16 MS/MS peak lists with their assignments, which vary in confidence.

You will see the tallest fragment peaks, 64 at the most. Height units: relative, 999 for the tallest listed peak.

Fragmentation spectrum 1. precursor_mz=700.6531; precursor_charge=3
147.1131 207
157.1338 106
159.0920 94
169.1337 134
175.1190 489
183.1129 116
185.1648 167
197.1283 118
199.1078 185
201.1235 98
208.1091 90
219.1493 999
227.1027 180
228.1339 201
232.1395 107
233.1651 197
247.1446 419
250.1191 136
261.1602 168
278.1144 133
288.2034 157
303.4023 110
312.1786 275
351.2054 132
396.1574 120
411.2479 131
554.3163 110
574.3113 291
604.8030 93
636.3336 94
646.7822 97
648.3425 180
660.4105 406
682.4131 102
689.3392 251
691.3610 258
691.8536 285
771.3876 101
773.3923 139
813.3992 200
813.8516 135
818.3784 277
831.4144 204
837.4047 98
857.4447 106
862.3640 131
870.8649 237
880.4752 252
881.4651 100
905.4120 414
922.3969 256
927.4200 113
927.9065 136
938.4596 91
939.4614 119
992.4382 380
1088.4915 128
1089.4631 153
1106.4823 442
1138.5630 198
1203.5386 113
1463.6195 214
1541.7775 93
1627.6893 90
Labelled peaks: y1 175.12; a2 219.15; IN internal 228.13; b2 247.14; NY-CO internal 250.12; NY internal 278.11; y2 312.18; y3 411.25; y4 574.31; y5 689.34; y13++ 813.85; y6 818.38; y14-NH3++ 862.36; y14++ 870.86; y7 905.41; y15++ 927.42; y8 992.44; y9-NH3 1089.46; y9 1106.48; y10 1203.54; y12 1463.62
Putative peptide: FVINYD(-18.01)YPNSSEDYVHR
ID confidence: good
Theoretical neutral mass: 2098.9385 Da; Measured neutral mass: 2098.937 Da

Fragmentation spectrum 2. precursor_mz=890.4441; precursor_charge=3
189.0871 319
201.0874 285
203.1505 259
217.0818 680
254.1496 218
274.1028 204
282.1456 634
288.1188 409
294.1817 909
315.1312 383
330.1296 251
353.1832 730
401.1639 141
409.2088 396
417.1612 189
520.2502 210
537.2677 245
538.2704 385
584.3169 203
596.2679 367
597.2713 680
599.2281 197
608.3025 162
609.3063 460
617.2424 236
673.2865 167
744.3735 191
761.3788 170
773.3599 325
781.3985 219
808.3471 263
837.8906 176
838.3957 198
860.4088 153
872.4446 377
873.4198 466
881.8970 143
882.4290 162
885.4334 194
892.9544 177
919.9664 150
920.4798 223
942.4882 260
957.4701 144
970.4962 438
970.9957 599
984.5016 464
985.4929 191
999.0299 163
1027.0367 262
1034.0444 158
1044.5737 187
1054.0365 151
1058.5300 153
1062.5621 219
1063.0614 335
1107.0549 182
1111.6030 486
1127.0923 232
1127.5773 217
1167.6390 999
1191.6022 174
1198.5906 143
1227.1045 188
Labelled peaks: a2 189.09; b2 217.08; b3 288.12; EAE internal 330.13; AEEA internal 401.16; b4 417.16; b6-H2O 599.23; b6 617.24; y17++ 919.97; y18++ 970.50; y18++ M+1 971.00; y19++ 1027.04; y20-NH3++ 1054.04; y20++ 1062.56; y20++ M+1 1063.06; y11 1111.60; y21++ 1127.09; y22++ 1191.60; y23++ 1227.10
Putative peptide: SEAEEAITSFNGH(+57.02)KPPGSSEPITVK
ID confidence: speculative
Competing matches: SEAEEAITSFNGHK(+57.02)PPGSSEPITVK (speculative)
Positional isomers that this scan does not fully resolve.
Measured neutral mass: 2668.310 Da

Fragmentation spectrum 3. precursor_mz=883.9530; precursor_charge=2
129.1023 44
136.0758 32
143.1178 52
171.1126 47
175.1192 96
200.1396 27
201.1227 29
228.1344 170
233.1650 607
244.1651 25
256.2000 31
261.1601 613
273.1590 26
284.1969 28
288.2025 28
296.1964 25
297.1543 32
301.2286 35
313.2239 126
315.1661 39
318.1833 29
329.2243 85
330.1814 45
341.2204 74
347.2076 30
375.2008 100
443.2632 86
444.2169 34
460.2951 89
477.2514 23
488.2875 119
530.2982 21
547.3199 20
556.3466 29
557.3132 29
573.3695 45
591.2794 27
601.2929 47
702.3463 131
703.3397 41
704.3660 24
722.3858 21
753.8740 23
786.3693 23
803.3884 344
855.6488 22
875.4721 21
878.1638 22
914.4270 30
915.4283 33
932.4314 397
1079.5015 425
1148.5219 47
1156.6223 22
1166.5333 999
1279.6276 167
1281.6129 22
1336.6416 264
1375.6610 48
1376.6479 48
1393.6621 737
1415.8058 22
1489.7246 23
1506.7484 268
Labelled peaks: IG-CO internal 143.12; IG internal 171.11; y1 175.12; LS internal 201.12; IGG internal 228.13; a2 233.17; b2 261.16; y2 288.20; GGLS internal 315.17; FIG internal 318.18; IGGL internal 341.22; FIGG internal 375.20; a5 460.30; b5 488.29; y5 601.29; y6 702.35; y14++ 753.87; y7-NH3 786.37; y7 803.39; y8-H2O 914.43; y8-H2O M+1 915.43; y8 932.43; y9 1079.50; y10-H2O 1148.52; y10 1166.53; y11 1279.63; y12 1336.64; y13-H2O 1375.66; y13-NH3 1376.65; y13 1393.66; y14-NH3 1489.72; y14 1506.75
Putative peptide: LFIGGLSFETTD(-18.01)ESLR
ID confidence: tentative
Competing matches: LFIGGLSFETTDE(-18.01)SLR (speculative); LFIGGLSFETTDES(-18.01)LR (speculative)
Positional isomers that this scan does not fully resolve.
Measured neutral mass: 1765.891 Da

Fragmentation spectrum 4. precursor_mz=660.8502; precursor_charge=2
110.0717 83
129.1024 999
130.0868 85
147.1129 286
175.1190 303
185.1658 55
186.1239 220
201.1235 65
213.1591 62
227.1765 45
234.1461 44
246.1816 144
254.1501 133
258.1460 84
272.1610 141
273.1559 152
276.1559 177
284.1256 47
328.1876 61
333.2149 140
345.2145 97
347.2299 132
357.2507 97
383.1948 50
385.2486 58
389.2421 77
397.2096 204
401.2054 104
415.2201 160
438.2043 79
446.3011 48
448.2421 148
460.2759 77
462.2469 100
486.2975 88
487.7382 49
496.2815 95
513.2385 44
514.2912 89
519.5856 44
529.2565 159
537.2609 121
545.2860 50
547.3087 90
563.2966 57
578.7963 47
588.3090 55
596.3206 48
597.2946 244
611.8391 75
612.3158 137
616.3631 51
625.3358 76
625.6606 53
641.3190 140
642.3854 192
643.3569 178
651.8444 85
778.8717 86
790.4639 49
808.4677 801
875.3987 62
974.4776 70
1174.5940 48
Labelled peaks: imm H 110.07; y1-H2O 129.10; y1-NH3 130.09; y1 147.11; y2 246.18; SGK internal 273.16; y3 347.23; b9++ 438.20; y4 446.30; y9-NH3++ 460.28; PGAHV internal 462.25; b10++ 487.74; b11-H2O++ 529.26; PGAHVT internal 563.30; b12-H2O++ 578.80; precursor-H2O++ 651.84; y8-H2O 790.46; y8 808.47; b9 875.40; b10 974.48; b12 1174.59
Putative peptide: (-18.01)-EESGKPGAHVTVK
ID confidence: speculative
Measured neutral mass: 1319.686 Da

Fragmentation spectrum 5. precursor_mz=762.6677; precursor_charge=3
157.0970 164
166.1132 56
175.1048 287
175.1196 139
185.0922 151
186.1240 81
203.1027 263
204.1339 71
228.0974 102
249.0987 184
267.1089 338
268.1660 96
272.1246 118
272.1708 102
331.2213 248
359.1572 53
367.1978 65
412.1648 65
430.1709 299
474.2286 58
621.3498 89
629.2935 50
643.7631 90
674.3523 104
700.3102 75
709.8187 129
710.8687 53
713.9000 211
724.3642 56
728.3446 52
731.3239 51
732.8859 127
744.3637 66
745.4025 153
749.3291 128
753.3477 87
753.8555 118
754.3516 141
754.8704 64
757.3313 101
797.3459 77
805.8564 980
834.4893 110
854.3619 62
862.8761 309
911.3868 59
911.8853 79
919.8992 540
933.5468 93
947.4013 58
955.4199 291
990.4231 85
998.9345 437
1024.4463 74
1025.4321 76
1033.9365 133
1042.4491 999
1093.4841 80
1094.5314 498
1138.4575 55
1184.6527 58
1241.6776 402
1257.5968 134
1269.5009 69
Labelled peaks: -
Putative peptide: unknown
Measured neutral mass: 2284.981 Da

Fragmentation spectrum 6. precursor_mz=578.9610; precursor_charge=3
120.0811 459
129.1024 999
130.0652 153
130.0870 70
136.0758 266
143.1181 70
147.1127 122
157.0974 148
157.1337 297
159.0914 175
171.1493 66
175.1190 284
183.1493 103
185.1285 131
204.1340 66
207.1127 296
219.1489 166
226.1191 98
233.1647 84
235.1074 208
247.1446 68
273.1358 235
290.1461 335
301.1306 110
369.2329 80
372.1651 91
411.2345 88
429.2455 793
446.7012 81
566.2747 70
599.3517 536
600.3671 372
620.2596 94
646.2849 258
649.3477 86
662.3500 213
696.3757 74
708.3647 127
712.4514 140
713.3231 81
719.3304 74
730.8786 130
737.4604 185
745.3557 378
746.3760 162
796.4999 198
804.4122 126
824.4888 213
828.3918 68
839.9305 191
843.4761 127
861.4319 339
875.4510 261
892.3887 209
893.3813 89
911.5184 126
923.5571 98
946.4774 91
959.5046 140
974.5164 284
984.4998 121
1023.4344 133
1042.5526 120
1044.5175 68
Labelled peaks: y1-H2O 129.10; y1-NH3 130.09; y1 147.11; y2 204.13; b2-H2O 226.12; y5 429.25; b7++ 446.70; y7 599.35; b5 646.28; b6 745.36; y14++ 746.38; b7-CH4SO 828.39; y9 843.48; b7 892.39; b8 1023.43
Putative peptide: KDC(+57.02)E(+14.02)VVM(+15.99)MIGLPGAGK
ID confidence: tentative
Competing matches: K(+14.02)DC(+57.02)EVVM(+15.99)MIGLPGAGK (speculative); KD(+14.02)C(+57.02)EVVM(+15.99)MIGLPGAGK (speculative)
Positional isomers that this scan does not fully resolve.
Measured neutral mass: 1733.861 Da

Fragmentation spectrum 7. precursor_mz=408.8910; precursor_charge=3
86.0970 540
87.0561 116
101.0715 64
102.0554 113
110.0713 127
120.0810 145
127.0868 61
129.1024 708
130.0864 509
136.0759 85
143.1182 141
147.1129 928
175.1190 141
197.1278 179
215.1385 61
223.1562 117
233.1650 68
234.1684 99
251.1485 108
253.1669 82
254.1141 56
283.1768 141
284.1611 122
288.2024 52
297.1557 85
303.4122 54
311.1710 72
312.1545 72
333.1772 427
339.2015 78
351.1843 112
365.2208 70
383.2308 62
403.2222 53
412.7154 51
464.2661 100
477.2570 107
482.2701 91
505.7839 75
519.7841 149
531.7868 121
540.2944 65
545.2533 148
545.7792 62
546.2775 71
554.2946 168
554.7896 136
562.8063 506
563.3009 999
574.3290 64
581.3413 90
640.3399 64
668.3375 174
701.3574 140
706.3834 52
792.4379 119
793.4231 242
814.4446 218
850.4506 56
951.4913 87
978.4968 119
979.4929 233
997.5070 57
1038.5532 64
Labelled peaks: imm L/I 86.10; imm E 102.06; y1-H2O 129.10; y1-NH3 130.09; y1 147.11; TL-H2O internal 197.13; TL internal 215.14; N(-17.03)TL internal 312.15; y3 333.18; y6++ 351.18; precursor-NH3+++ 403.22; y8++ 464.27; IRPD internal 482.27; y9-H2O++ 505.78; y5 545.25; y10-H2O++ 554.29; y10-NH3++ 554.79; y10++ 563.30; y6 701.36; y7 814.44
Putative peptide: VN(-17.03)TLIRPDGEK
ID confidence: fair
Measured neutral mass: 1223.651 Da

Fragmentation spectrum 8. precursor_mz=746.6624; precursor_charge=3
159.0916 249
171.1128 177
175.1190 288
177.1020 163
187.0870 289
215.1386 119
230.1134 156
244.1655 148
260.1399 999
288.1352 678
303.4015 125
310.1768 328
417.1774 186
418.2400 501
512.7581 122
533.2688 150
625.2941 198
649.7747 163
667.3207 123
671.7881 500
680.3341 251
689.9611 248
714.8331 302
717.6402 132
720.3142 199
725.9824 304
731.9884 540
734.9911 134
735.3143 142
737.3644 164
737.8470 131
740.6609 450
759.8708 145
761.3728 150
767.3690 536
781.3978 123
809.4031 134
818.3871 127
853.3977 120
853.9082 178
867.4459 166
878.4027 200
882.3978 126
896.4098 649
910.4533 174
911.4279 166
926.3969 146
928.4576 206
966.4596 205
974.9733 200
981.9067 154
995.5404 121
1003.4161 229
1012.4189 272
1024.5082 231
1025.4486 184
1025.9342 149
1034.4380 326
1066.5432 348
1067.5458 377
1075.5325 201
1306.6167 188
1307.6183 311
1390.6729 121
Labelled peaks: b2 171.11; y1 175.12; y4 418.24; y9++ 512.76; y5 533.27; b12++ 671.79; y6 680.33; y18+++ 689.96; precursor-H2O+++ 740.66; y7 767.37; y8-H2O 878.40; y8 896.41; y16++ 926.40; y17-H2O++ 981.91; y9 1024.51; y18-NH3++ 1025.93; y18++ 1034.44
Putative peptide: GLSEDTTEETLKESFDGSVR plus a calcium ion in place of two protons (+37.947 Da), site not determined
ID confidence: tentative
Measured neutral mass: 2236.965 Da

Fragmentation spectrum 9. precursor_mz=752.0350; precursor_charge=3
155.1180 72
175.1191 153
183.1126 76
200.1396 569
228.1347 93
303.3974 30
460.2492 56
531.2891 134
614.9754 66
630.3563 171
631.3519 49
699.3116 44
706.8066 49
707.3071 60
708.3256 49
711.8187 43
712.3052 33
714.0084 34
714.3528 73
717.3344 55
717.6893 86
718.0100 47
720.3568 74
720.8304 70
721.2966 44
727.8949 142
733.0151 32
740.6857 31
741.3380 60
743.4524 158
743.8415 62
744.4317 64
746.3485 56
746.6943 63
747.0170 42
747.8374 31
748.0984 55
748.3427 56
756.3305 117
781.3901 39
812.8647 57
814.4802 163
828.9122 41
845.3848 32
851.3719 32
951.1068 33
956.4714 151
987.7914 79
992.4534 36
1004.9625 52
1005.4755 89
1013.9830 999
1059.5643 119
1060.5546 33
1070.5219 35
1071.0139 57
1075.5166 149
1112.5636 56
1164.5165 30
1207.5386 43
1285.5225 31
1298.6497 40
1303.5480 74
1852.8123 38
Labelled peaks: y1 175.12; a2 200.14; b2 228.13; y4 460.25; y5 531.29; y6 630.36; b13-NH3++ 712.31; y13++ 727.89; precursor-NH3+++ 746.35; b14++ 756.33; b15++ 812.86; y8 814.48; y18++ 956.47; y19-NH3++ 1005.48; y19++ 1013.98; y20++ 1070.52; b12 1303.55
Putative peptide: NIDD(-18.01)GTSDRPYSHALVAGIDR
ID confidence: tentative
Competing matches: NIDDGT(-18.01)SDRPYSHALVAGIDR (speculative); NIDDGTSD(-18.01)RPYSHALVAGIDR (speculative)
Positional isomers that this scan does not fully resolve.
Measured neutral mass: 2253.083 Da

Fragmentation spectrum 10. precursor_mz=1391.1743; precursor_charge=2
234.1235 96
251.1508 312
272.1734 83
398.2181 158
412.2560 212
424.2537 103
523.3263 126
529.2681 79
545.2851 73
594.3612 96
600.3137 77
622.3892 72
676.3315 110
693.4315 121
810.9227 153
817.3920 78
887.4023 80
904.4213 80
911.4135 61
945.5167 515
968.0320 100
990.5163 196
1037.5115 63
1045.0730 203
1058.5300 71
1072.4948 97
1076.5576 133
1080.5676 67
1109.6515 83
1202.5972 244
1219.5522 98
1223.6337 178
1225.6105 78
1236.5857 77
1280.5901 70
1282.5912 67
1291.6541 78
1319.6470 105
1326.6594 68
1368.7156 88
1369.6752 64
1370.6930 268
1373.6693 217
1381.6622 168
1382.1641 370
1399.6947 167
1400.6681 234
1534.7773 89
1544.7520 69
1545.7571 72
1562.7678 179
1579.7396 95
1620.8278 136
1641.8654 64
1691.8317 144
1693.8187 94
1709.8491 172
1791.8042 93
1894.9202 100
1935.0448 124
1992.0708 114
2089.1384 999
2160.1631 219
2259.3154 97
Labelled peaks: b8-NH3 817.39; y9 887.40; b9 990.52; y11 1072.49; b11 1202.60; y12 1219.55; b24++ 1282.59; precursor-H2O++ 1382.16; a14 1534.78; b14-H2O 1544.75; b14-NH3 1545.76; b14 1562.77; y15 1579.74; b15-H2O 1691.83; b15 1709.85; y17 1791.80; b17 1894.92
Putative peptide: SGPFGQIFRPDNFVFGQSGAGN(-17.03)NWAK
ID confidence: speculative
Competing matches: SGPFGQIFRPDNFVFGQSGAGNN(-17.03)WAK (speculative)
Positional isomers that this scan does not fully resolve.
Measured neutral mass: 2780.334 Da

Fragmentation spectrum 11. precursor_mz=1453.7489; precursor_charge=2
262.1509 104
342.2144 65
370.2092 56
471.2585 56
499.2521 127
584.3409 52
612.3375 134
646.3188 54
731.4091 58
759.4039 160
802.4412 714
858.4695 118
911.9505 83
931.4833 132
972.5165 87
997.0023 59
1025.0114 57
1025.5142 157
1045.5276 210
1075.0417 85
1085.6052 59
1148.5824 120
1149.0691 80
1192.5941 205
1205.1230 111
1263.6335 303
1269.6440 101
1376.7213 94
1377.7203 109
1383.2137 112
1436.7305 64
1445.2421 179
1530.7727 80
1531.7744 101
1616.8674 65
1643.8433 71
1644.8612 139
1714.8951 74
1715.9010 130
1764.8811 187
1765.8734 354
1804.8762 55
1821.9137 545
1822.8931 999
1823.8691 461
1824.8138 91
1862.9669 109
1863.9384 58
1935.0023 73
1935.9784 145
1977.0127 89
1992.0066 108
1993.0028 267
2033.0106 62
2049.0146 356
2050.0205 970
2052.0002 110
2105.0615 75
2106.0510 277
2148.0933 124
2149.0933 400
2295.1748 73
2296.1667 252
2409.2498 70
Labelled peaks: y2 262.15; a5 342.21; b5 370.21; a6 471.26; b6 499.25; a7 584.34; b7 612.34; a8 731.41; b8 759.40; y8 802.44; b9 858.47; y9 931.48; b11 972.52; y21++ 1025.01; y10 1045.53; b12 1085.61; y11 1192.59; y12 1263.63; y13 1376.72; y13 M+1 1377.72; precursor-NH3++ 1445.24; b17 1530.77; b17 M+1 1531.77; b18 1643.84; b19 1714.90; b19 M+1 1715.90; y17 1764.88; y17 M+1 1765.87; y18-NH3 1804.88; y18 1821.91; y19 1935.00; y20 1992.01; y21 2049.01; b22 2105.06; y22 2148.09; y23 2295.17
Putative peptide: AAGGIELFVGGIGPD(-18.01)GHIAFNEPGSSLVSR
ID confidence: good
Theoretical neutral mass: 2905.4723 Da; Measured neutral mass: 2905.483 Da

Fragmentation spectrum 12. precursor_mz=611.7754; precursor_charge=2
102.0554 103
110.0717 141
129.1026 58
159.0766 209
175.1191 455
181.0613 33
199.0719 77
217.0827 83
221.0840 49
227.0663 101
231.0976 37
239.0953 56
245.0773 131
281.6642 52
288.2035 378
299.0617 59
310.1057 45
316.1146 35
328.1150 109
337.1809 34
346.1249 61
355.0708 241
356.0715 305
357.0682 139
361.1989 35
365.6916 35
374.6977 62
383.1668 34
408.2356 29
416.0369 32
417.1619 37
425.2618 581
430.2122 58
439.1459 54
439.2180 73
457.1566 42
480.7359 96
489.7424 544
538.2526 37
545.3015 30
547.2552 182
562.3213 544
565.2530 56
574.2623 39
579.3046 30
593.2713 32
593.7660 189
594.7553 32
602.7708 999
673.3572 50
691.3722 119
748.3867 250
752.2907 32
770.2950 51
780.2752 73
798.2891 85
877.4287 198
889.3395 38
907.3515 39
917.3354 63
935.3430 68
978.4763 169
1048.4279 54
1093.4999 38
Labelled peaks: a1 102.06; imm H 110.07; y1 175.12; a2 217.08; b2-H2O 227.07; TE internal 231.10; b2 245.08; y4++ 281.66; y2 288.20; EE(+57.02) internal 316.11; b3-H2O 328.12; b3 346.12; y5-H2O++ 365.69; y5++ 374.70; y3-NH3 408.24; TEE(+57.02) internal 417.16; y3 425.26; y6-H2O++ 430.21; y6++ 439.22; b4-H2O 457.16; y7-H2O++ 480.74; y7++ 489.74; y8-H2O++ 538.25; y8++ 547.26; y4 562.32; precursor-H2O++ 602.77; y5 748.39; a6 770.30; b6-H2O 780.28; b6 798.29; y6 877.43; a7 907.35; b7-H2O 917.34; b7 935.34; y7 978.48; b8 1048.43; y8 1093.50
Putative peptide: EDTEE(+57.02)HHLR
ID confidence: fair
Measured neutral mass: 1221.536 Da

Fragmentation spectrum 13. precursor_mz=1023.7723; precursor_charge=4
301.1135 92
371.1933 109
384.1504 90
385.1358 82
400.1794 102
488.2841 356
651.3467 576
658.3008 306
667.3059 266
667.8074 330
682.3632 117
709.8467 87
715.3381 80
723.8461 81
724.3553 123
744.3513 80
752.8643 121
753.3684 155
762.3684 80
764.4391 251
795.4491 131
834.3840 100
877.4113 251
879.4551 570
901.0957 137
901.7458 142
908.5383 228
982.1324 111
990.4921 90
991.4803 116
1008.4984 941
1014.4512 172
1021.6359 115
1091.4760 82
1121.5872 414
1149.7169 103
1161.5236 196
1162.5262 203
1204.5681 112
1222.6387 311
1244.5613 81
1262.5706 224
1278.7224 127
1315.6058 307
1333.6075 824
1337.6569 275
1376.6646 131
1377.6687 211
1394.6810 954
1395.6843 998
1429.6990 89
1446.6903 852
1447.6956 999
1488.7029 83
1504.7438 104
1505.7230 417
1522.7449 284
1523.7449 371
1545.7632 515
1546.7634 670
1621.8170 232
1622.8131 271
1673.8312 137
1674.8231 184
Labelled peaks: -
Putative peptide: unidentified
Measured neutral mass: 4091.060 Da

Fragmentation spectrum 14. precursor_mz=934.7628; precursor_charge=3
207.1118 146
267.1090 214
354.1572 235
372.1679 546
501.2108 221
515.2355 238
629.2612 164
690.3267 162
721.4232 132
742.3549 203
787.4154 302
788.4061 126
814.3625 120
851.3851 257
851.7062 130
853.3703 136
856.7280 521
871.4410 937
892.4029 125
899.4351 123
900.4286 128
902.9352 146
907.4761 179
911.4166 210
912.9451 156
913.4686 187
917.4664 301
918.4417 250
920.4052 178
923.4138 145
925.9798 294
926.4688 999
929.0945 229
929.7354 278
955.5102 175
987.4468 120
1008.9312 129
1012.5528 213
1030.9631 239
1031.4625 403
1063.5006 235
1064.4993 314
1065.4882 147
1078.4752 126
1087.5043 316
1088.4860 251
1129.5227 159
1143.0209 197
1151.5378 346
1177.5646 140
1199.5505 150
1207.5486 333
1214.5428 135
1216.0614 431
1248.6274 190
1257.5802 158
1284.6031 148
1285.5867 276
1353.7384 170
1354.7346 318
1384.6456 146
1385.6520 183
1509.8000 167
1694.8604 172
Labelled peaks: a2 207.11; b3-H2O 354.16; b3 372.17; b4 501.21; b5 629.26; b6 742.35; y7 787.42; y22+++ 856.73; precursor-NH3+++ 929.09; y18++ 1030.96; y18++ M+1 1031.46; y19++ 1087.50; y20-NH3++ 1143.02; y20++ 1151.54; y21-NH3++ 1207.55; y21++ 1216.06; y22++ 1284.60
Putative peptide: AYHEQLTVAEITNAC(+57.02)FEPANQMVK, carrying a potassium ion in place of a proton (+37.956 Da) at an undetermined site
ID confidence: speculative
Measured neutral mass: 2801.267 Da

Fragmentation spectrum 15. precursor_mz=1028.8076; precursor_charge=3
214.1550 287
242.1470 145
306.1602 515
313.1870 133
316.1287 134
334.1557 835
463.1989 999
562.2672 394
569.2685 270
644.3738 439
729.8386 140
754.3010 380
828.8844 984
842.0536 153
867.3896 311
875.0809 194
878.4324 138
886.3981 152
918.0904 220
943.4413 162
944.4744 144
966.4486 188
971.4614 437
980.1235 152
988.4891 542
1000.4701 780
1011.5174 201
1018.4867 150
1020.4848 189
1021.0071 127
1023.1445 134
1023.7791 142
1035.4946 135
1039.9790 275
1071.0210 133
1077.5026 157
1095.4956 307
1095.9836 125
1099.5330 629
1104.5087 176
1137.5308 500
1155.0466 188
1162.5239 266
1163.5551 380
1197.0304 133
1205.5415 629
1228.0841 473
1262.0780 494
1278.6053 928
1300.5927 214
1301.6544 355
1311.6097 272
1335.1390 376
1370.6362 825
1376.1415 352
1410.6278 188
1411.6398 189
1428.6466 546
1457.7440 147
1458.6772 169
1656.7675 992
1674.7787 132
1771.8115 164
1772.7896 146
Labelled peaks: a2 306.16; WE internal 316.13; b2 334.16; b3 463.20; b4 562.27; y10++ 569.27; y5 644.37; y13++ 729.84; y15++ 828.88; y16++ 886.40; y8 943.44; y18++ 971.46; y9 1000.47; y19++ 1039.98; y20-H2O++ 1095.50; y20-NH3++ 1095.98; y20++ 1104.51; y10 1137.53; y22-NH3++ 1197.03; y22++ 1205.54; y23++ 1262.08; y11 1300.59; y24++ 1311.61; y25++ 1376.14; b12-H2O 1410.63; b12-H2O M+1 1411.64; b12 1428.65; y13 1458.68; y15 1656.77; y16 1771.81
Putative peptide: FWEVISDEHGIDPTGTYHGD(-18.01)SDLQLDR
ID confidence: speculative
Competing matches: FWEVISDEHGIDPTGTYHGDSD(-18.01)LQLDR (speculative); FWEVISDEHGIDPTGTYHGDS(-18.01)DLQLDR (speculative)
Positional isomers that this scan does not fully resolve.
Measured neutral mass: 3083.401 Da

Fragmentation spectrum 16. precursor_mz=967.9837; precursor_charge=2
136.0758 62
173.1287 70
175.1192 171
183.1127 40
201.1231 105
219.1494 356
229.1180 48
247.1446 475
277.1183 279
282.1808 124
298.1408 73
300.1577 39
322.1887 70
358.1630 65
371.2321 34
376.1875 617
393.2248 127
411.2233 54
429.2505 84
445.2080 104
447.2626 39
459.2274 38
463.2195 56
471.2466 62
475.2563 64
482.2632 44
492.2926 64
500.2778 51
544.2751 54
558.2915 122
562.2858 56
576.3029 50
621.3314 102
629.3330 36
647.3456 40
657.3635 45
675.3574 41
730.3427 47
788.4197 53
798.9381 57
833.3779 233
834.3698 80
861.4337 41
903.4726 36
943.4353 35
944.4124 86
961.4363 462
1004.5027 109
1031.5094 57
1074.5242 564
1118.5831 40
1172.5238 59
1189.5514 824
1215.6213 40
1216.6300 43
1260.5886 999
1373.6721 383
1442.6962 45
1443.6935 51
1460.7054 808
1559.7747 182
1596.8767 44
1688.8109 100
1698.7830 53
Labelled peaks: SL-CO internal 173.13; y1 175.12; SL-H2O internal 183.11; SL internal 201.12; a2 219.15; EV internal 229.12; b2 247.14; FE internal 277.12; LAD internal 300.16; y2 322.19; VSLA internal 371.23; b3 376.19; y3 393.22; a4 447.26; FEVS internal 463.22; b4 475.26; y4 492.29; b5-H2O 544.28; b5 562.29; y5 621.33; b6-H2O 657.36; y7 833.38; b8 861.43; y8-H2O 943.44; y8-NH3 944.41; y8 961.44; y9 1074.52; y10-NH3 1172.52; y10 1189.55; y11 1260.59; y12 1373.67; y13-H2O 1442.70; y13-H2O M+1 1443.69; y13 1460.71; y14 1559.77; y15 1688.81
Putative peptide: VFEVSLADLQN(-17.03)DEVAFR
ID confidence: fair
Measured neutral mass: 1933.953 Da

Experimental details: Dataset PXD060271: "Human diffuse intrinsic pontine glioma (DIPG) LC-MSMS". The sample comes from Homo sapiens. Conditions of this sample: material: cells; extract: anti-Flag immunoprecipitation. Proteins were subjected to digestion with trypsin. Spectra from Q Exactive HF, fragmentation method HCD.